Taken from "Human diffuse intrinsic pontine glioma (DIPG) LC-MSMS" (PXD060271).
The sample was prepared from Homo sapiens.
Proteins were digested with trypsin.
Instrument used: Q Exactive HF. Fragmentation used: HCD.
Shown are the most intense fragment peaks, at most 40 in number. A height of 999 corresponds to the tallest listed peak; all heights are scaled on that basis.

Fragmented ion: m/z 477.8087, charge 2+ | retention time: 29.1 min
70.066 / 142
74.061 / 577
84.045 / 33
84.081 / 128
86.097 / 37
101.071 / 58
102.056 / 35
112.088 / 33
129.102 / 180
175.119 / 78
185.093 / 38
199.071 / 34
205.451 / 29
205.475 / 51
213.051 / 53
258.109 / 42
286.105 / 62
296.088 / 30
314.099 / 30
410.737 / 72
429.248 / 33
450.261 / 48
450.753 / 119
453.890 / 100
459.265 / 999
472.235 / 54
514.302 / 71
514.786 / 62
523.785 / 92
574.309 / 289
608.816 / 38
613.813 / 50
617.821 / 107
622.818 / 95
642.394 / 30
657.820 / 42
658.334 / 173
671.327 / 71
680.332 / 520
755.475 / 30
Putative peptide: KALKPIER (90%)
Modifications: none | Chemical formula: C43H79N13O11 | Precursor mass error: +0.7 ppm | Matched intensity: 13% | Bond coverage: 4 of 7 | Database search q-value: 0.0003 | Organism: Homo sapiens | Precursor neutral mass: 953.603 Da
What each peak is: 175.119 y1, 514.302 y4, 642.394 y5, 755.475 y6, 70.066 imm P, 84.045 imm E-H2O, 84.081 imm K-NH3, 86.097 imm L/I, 102.056 imm E, 112.088 imm R-NH3